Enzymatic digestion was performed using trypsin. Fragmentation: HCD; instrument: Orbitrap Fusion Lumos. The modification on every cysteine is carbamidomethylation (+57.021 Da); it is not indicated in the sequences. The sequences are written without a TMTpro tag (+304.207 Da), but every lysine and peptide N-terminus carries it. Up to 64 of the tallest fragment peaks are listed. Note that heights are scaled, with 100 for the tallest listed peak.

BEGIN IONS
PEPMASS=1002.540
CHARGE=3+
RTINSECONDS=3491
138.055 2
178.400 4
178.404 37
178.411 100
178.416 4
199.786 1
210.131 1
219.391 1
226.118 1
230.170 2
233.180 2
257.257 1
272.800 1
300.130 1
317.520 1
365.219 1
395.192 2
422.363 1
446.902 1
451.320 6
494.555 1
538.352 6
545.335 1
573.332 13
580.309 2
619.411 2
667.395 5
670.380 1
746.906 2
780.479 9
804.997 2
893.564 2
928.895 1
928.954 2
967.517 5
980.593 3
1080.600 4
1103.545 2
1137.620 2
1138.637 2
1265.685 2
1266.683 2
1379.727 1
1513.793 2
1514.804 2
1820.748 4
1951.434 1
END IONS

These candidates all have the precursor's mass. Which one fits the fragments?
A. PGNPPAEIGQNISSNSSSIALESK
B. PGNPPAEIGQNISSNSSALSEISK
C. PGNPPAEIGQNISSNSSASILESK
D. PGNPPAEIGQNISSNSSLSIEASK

PGNPPAEIGQNISSNSSASILESK, listed as C.

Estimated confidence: 0.99
Peak identities:
451.32	y1
538.35	y2
667.40	y3
780.48	y4
893.56	y5
980.59	y6
1513.79	y12
573.33	b3
670.38	b4
967.52	b7
1080.60	b8
1137.62	b9
1265.69	b10
1379.73	b11
545.34	a3
300.13	internal GQN
395.19	internal PPAE
1266.68	b10 iso1
1514.80	y12 iso1